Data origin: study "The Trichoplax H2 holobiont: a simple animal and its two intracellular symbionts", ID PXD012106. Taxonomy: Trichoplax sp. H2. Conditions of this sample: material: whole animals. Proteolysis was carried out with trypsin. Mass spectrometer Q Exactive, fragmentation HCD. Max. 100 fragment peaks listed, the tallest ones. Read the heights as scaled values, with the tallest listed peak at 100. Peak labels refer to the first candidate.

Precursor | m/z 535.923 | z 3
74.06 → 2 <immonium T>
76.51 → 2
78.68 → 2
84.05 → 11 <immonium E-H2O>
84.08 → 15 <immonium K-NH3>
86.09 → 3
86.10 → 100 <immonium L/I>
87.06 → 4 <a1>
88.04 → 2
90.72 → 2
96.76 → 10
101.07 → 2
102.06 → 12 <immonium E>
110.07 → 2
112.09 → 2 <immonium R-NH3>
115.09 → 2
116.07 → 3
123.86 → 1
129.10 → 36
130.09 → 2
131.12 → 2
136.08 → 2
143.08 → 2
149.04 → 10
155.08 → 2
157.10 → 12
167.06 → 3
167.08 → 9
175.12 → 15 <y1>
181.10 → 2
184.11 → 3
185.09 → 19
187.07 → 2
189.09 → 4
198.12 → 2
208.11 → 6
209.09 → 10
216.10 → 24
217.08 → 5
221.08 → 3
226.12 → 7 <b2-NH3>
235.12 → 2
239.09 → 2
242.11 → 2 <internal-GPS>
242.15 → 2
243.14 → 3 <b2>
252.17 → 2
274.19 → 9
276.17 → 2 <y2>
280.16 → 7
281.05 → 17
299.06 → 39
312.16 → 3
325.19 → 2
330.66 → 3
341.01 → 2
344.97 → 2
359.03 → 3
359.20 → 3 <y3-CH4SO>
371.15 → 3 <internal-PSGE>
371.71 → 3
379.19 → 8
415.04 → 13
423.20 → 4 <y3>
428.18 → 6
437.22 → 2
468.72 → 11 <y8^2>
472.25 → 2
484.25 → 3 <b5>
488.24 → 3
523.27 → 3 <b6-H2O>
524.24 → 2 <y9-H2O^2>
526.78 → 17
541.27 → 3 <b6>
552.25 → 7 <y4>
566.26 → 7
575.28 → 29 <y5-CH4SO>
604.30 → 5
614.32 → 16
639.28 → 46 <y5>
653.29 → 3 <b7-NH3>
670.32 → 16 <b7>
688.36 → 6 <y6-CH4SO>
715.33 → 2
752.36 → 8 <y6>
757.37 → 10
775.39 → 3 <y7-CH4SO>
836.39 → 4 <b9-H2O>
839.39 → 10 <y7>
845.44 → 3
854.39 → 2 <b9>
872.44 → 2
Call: NKGPSGEPSISEM[Oxidation]TR - 0.99
Formula: C64H108N20O26S; Monoisotopic mass: 1604.7464 Da; Matched intensity: 47%; Bonds covered: 11 of 14; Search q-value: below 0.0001; Stretches of unproven order: N1-K2, G3-S5